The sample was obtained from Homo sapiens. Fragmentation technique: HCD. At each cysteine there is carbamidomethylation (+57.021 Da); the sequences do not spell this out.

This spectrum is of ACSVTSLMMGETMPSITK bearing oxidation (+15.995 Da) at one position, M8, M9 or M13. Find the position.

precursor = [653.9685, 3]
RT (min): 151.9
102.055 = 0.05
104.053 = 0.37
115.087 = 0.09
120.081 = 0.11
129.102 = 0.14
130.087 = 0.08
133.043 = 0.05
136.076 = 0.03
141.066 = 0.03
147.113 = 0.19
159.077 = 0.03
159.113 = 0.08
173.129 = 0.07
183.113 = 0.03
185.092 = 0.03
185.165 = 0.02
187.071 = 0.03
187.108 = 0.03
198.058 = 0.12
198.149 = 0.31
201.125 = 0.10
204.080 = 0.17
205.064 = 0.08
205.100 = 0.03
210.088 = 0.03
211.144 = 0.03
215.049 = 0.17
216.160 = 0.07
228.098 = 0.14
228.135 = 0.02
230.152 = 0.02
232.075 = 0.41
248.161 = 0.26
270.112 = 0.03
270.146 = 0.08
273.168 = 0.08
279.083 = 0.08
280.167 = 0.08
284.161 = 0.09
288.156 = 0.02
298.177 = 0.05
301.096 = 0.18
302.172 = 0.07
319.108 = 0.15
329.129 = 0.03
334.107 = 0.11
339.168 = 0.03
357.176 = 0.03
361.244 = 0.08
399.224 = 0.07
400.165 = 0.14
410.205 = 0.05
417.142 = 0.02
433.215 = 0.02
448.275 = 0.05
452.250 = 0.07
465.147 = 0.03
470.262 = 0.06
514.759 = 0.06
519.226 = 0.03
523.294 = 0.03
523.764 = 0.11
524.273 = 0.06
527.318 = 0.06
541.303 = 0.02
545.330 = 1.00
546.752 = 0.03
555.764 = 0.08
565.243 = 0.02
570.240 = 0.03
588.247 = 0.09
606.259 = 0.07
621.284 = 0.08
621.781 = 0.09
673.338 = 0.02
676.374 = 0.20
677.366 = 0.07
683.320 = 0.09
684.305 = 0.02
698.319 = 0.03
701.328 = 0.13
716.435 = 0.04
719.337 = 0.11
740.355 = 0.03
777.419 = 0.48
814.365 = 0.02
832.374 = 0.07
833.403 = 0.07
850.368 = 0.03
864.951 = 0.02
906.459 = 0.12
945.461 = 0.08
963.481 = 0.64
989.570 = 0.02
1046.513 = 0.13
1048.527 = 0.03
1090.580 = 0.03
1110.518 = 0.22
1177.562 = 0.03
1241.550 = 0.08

Agreement with y10^2 at 555.764 and y10 at 1110.518 is found for M9 but not for M8. Localization to M9 is in line with y6 at 676.374, y7 at 777.419 and y9 at 963.481; localization to M13 is not. Result: site M9, ACSVTSLMM(+15.99)GETMPSITK.

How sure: almost certain, 99%
Fragment annotation:
- y1, 147.113
- y2, 248.161
- y3, 361.244
- y4, 448.275
- y5, 545.330
- y5^2, 273.168
- y6, 676.374
- y7, 777.419
- y8, 906.459
- y9, 963.481
- y10, 1110.518
- y10^2, 555.764
- y11, 1241.550
- y11^2, 621.284
- b2, 232.075
- b3, 319.108
- b5, 519.226
- b6, 606.259
- b7, 719.337
- y1-H2O, 129.102
- y1-NH3, 130.087
- y2-H2O, 230.152
- y5-H2O, 527.318
- y9-H2O, 945.461
- y10-CH4SO, 1046.513
- y10-CH4SO^2, 523.764
- y10-H2O^2, 546.752
- y11-CH4SO, 1177.562
- b3-H2O, 301.096
- b4-H2O, 400.165
- b6-H2O, 588.247
- b7-H2O, 701.328
- b8-H2O, 832.374
- a2, 204.080
- internal GE-CO, 159.077
- internal SV-CO, 159.113
- internal VT-CO, 173.129
- internal VT-H2O, 183.113
- internal PS, 185.092
- internal GE, 187.071
- internal SV, 187.108
- internal VT, 201.125
- internal M(+15.99)G, 205.064
- internal SVT-H2O, 270.146
- internal MM(+15.99), 279.083
- internal PSI-H2O, 280.167
- internal TSL-H2O, 284.161
- internal SVT, 288.156
- internal PSI, 298.177
- internal TSL, 302.172
- internal M(+15.99)GE, 334.107
- internal PSIT, 399.224
- internal TSLM, 433.215
- internal MM(+15.99)GE, 465.147
- imm E, 102.055
- imm M, 104.053
- imm C(cam), 133.043
- y11^2 isotope, 621.781